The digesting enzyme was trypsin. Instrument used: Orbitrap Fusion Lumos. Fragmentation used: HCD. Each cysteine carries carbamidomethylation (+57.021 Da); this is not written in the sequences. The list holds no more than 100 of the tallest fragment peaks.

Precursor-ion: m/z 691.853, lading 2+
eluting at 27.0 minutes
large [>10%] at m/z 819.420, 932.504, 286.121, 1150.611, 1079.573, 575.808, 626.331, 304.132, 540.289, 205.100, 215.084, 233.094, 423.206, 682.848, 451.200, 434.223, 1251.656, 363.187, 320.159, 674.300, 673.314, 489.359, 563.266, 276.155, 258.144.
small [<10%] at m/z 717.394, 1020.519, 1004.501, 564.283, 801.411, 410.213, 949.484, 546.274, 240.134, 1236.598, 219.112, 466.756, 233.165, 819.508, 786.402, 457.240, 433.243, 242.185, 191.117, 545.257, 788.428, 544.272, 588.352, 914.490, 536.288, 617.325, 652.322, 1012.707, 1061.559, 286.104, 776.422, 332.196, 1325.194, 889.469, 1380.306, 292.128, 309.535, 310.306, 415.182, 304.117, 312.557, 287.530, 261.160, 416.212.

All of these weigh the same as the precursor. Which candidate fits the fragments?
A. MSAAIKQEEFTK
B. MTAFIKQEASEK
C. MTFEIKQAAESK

Answer: B (MTAFIKQEASEK).

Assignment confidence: 99%
Fragment assignments: 276.16 = y2 +EK | 363.19 = y3 +S | 434.22 = y4 +A | 563.27 = y5 +E | 819.42 = y7 +KQ | 410.21 = y7^2 | 932.50 = y8 +I | 466.76 = y8^2 | 1079.57 = y9 +F | 540.29 = y9^2 | 1150.61 = y10 +A | 575.81 = y10^2 | 1251.66 = y11 +T | 626.33 = y11^2 | 233.09 = b2 +MT | 304.13 = b3 +A | 451.20 = b4 +F | 564.28 = b5 +I | 949.48 = b8 +KQE | 1020.52 = b9 +A | 1236.60 = b11 +SE | 258.14 = y2-H2O | 416.21 = y4-H2O | 545.26 = y5-H2O | 673.31 = y6-H2O | 674.30 = y6-NH3 | 801.41 = y7-H2O | 914.49 = y8-H2O | 1061.56 = y9-H2O | 617.33 = y11-H2O^2 | 215.08 = b2-H2O | 286.12 = b3-H2O | 546.27 = b5-H2O | 205.10 = a2 | 423.21 = a4 | 536.29 = a5 | 682.85 = precursor-H2O^2 | 191.12 = int AF-CO | 219.11 = int AF | 233.17 = int FI-CO | 242.19 = int IK | 261.16 = int FI | 320.16 = int TAF | 332.20 = int AFI | 433.24 = int TAFI | 457.24 = int KQEA